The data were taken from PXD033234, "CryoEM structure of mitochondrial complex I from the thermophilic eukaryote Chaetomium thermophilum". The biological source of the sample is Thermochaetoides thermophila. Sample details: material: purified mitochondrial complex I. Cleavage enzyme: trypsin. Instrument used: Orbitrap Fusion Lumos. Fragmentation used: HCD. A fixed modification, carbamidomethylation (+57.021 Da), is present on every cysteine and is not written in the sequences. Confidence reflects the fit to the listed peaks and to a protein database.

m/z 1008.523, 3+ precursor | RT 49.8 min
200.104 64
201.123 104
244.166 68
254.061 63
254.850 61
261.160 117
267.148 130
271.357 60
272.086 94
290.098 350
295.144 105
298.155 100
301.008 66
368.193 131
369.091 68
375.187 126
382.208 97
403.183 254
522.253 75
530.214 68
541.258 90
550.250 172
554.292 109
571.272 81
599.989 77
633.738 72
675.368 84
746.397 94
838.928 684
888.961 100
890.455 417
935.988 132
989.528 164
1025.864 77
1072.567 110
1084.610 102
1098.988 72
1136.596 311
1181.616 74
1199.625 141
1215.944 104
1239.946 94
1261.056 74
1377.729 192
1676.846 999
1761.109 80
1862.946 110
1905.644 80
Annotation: 200.104 (int QA), 201.123 (int LS), 261.160 (int IF), 267.148 (y_4++), 272.086 (b_3-H2O), 290.098 (b_3), 375.187 (a_4), 403.183 (b_4), 522.253 (a_5), 541.258 (int PSDGAL), 550.250 (b_5), 675.368 (y_6), 746.397 (y_7), 838.928 (y_17++), 890.455 (y_9), 989.528 (y_10), 1136.596 (y_11), 1377.729 (y_14), 1676.846 (y_17), 1862.946 (y_19)
Hits:
1) SSDIFLSVQAISVPSDGALFVGSAAAEKEK	fairly high
Explained intensity: 65% | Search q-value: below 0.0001 | Protein match: Maintenance of telomere capping protein 1 (CTHT_0074470, G0SI47) | Species: Chaetomium thermophilum